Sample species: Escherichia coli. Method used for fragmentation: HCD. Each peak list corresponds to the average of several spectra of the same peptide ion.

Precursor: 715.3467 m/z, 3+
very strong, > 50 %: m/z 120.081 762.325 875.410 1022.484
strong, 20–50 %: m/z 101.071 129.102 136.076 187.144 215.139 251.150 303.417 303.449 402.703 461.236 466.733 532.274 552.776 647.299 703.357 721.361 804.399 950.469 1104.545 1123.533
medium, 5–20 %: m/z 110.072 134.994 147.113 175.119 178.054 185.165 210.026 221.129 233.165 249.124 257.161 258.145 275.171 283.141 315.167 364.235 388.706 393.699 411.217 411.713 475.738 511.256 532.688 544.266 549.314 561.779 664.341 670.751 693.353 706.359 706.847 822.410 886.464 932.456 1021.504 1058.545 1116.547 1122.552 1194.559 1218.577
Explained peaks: 147.113 is y1 | 275.171 is y2 | 461.236 is y4 | 532.274 is y5 | 647.299 is y6 | 762.325 is y7 | 875.410 is y8 | 1022.484 is y9 | 1123.533 is y10 | 1194.559 is y11 | 251.150 is b2 | 364.235 is b3 | 549.314 is b5 | 664.341 is b6 | 721.361 is b7 | 822.410 is b8 | 411.713 is b8^2 | 950.469 is b9 | 475.738 is b9^2 | 1021.504 is b10 | 511.256 is b10^2 | 1122.552 is b11 | 561.779 is b11^2 | 129.102 is y1-18 | 257.161 is y2-18 | 258.145 is y2-17 | 703.357 is b7-18 | 804.399 is b8-18 | 402.703 is b8-18^2 | 932.456 is b9-18 | 466.733 is b9-18^2 | 1104.545 is b11-18 | 552.776 is b11-18^2 | 221.129 is TF-28 internal | 249.124 is TF internal | 101.071 is imm. Q | 110.072 is imm. H | 120.081 is imm. F
Candidates, best first: {"LHINADGTQATFIDDAGEQK": 0.99}
Molecular formula: C91H142N26O34 | Intensity explained: 74% | Bond coverage: 16 of 19 | Residues whose order the peaks leave open: L1-H2, N4-A5, G17-E18